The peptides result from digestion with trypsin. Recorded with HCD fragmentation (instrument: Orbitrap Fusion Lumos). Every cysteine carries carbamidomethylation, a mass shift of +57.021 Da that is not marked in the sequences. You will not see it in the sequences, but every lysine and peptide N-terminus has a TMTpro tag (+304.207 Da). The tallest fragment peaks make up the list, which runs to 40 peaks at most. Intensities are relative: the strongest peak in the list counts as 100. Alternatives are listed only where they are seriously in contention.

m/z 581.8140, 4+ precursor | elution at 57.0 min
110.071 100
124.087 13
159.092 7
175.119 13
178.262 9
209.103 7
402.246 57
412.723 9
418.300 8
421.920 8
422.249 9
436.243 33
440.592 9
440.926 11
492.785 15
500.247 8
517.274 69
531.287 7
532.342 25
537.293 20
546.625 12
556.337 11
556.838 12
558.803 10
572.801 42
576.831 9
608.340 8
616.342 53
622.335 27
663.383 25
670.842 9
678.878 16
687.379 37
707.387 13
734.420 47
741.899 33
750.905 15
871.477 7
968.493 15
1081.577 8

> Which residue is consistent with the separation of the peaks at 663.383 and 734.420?
The gap is 71.037, which matches alanine (A), residue mass 71.037.

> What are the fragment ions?
175.119 is y1, 402.246 is y4, 517.274 is y5, 616.342 is y6, 687.379 is y7, 412.723 is y8++, 968.493 is y10, 1081.577 is y11, 670.842 is y13++, 418.300 is b1, 532.342 is b2, 663.383 is b3, 734.420 is b4, 871.477 is b5, 436.243 is b5++, 492.785 is b6++, 572.801 is b7++, 622.335 is b8++, 678.878 is b9++, 707.387 is b10++, 750.905 is b11++, 546.625 is b12+++, 500.247 is y5-NH3, 741.899 is b11-H2O++, 209.103 is int AH, 110.071 is imm H

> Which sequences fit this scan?
INMAHLCVIGSHAVN(deam)GVAR
Conf.: almost certain, 99%

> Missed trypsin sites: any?
None.